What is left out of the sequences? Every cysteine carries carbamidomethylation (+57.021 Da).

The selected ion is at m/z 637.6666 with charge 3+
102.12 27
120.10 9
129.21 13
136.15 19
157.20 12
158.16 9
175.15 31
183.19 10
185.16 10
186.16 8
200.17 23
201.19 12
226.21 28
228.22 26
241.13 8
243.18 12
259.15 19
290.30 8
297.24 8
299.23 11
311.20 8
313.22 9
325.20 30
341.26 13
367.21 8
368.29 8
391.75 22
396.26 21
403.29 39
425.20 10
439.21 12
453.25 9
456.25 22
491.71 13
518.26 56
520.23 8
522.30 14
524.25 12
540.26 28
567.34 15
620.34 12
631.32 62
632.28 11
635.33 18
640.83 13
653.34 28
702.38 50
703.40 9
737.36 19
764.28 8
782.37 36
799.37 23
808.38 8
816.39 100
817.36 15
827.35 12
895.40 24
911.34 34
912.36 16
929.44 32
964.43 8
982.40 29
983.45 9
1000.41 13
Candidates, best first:
1. PQVAGSLEEALNALDLDR - very strong, 99%
Modifications: none
Chemical formula: C81H135N23O30
Theoretical neutral mass: 1909.9745 Da
Error: +1.8 ppm
Cleavages seen: 15 of 17
Specificity: one end was not made by the enzyme
Residues whose order the peaks leave open: P1-Q2, L16-D17
What each peak is:
102.12 27 ?
120.10 9 ?
129.21 13 ?
136.15 19 ?
157.20 12 ?
158.16 9 ?
175.15 31 y1
183.19 10 ?
185.16 10 ?
186.16 8 ?
200.17 23 ?
201.19 12 ?
226.21 28 b2
228.22 26 ?
241.13 8 ?
243.18 12 ?
259.15 19 ?
290.30 8 ?
297.24 8 a3
299.23 11 ?
311.20 8 ?
313.22 9 ?
325.20 30 b3
341.26 13 ?
367.21 8 ?
368.29 8 ?
391.75 22 ?
396.26 21 b4
403.29 39 y3
425.20 10 a5
439.21 12 ?
453.25 9 b5
456.25 22 b9(2+)
491.71 13 b10(2+) or y9-18(2+)
518.26 56 y4
520.23 8 ?
522.30 14 b6-18
524.25 12 ?
540.26 28 b6
567.34 15 ?
620.34 12 ?
631.32 62 y5
632.28 11 y5+i
635.33 18 b7-18
640.83 13 b13(2+)
653.34 28 b7
702.38 50 y6
703.40 9 y6+i
737.36 19 ?
764.28 8 b8-18
782.37 36 b8
799.37 23 y7-17
808.38 8 ?
816.39 100 y7
817.36 15 y7+i
827.35 12 ?
895.40 24 ?
911.34 34 b9
912.36 16 b9+i
929.44 32 y8
964.43 8 b10-18
982.40 29 b10
983.45 9 b10+i
1000.41 13 ?

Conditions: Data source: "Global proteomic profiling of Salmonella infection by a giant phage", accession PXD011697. Sample source (organism): Salmonella phage SPN3US. The proteins underwent trypsin digestion. These spectra were measured on Orbitrap Fusion Lumos. The fragment scans are low resolution (about ±0.5 m/z).